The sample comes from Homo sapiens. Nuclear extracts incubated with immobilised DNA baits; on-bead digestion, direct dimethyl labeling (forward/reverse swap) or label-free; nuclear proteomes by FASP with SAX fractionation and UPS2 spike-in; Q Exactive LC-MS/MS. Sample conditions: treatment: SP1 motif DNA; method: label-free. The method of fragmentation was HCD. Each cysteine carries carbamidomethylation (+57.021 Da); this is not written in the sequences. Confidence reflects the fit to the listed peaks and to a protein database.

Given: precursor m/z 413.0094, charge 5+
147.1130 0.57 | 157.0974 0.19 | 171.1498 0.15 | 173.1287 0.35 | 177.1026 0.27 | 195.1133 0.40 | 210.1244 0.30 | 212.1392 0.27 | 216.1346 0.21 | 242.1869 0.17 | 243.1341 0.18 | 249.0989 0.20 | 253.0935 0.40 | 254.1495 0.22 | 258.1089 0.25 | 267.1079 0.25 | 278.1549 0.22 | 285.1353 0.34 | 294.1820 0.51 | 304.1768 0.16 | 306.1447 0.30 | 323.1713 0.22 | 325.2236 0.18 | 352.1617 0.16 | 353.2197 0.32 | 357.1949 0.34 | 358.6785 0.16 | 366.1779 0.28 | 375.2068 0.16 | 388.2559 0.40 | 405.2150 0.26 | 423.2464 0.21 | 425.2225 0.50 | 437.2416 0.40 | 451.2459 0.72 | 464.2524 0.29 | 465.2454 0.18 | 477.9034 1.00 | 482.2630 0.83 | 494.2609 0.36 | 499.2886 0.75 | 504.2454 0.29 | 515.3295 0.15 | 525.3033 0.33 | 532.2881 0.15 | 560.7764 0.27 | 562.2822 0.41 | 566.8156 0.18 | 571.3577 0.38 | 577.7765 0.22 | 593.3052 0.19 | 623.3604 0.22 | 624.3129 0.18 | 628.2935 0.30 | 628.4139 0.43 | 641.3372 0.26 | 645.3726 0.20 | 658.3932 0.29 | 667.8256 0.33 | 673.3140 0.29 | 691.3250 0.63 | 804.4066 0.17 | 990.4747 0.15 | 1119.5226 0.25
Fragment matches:
- y1 +K, 147.1130
- y2 +M, 278.1549
- y3 +F, 425.2225
- y4 +H, 562.2822
- y5 +E, 691.3250
- y6 +I, 804.4066
- y8 +DA, 990.4747
- y9 +E, 1119.5226
- y10^2 +K, 624.3129
- y11^2 +S, 667.8256
- y12^3 +P, 477.9034
- b2 +KL, 242.1869
- b4 +EQ, 499.2886
- y5-H2O, 673.3140
- b3-H2O, 353.2197
- b4-NH3, 482.2630
- internal PSKEDA, 628.2935
Peptide: KLEQMPSKEDAIEHFMK, 99%
Elemental formula: C90H145N23O28S2
Calculated mass: 2060.0071 Da
Precursor mass error: +1.7 ppm
Matched intensity: 36%
Backbone bonds with an ion: 13 of 16
Observed mass: 2060.011 Da